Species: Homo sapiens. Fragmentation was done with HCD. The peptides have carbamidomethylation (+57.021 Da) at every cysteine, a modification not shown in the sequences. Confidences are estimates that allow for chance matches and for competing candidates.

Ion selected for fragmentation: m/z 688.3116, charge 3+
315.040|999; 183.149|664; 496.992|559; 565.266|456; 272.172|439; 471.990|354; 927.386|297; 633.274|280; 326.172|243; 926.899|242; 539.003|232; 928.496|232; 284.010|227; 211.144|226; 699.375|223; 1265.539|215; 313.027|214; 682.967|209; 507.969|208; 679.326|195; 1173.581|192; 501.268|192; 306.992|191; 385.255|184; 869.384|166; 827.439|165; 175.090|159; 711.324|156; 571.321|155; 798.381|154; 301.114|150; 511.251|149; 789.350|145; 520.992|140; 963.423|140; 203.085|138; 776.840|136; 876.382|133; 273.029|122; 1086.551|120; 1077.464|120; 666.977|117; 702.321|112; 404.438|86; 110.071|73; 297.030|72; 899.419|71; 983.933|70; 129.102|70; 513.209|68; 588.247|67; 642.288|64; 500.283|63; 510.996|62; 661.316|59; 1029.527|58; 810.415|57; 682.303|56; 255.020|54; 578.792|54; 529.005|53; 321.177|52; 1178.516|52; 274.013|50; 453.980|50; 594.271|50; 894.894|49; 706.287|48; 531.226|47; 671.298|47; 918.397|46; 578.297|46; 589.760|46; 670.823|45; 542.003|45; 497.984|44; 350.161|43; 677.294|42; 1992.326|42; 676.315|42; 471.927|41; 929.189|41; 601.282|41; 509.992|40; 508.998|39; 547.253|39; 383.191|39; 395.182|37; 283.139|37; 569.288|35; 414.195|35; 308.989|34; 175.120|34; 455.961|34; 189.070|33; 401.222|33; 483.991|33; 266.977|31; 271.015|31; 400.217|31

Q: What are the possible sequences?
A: PLDGQMGVSTNSSSHPM(+15.99)SSK (confidence 99%)

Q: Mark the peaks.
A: y3 321.177, y5 565.266, y5 2+ 283.139, y6 702.321, y7 789.350, y7 2+ 395.182, y8 876.382, y9 963.423, y10 1077.464, y11 1178.516, y11 2+ 589.760, y12 1265.539, y12 2+ 633.274, y14 2+ 711.324, y15 2+ 776.840, y17 2+ 869.384, y18 2+ 926.899, b2 211.144, b3 326.172, b4 383.191, b5 511.251, b6 642.288, b8 798.381, y1-H2O 129.102, y5-CH4SO 501.268, y5-H2O 547.253, y9-CH4SO 899.419, y14-CH4SO 2+ 679.326, y18-CH4SO 2+ 894.894, y18-NH3 2+ 918.397, a2 183.149, parent-CH4SO 3+ 666.977, parent-H2O 3+ 682.303, internal DGQ 301.114, imm H 110.071

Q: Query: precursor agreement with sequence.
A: Compared with the calculated m/z (688.3105), the error amounts to +1.7 ppm.

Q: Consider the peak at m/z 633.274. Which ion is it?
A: The peak at m/z 633.274 belongs to y12 2+, i.e. the last 12 residues (STNSSSHPMSSK), charge 2+.

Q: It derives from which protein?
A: Mediator of RNA polymerase II transcription subunit 1 (MED1, Q15648), residues 1324 to 1343.

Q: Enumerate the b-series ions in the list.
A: b2, b3, b4, b5, b6 and b8.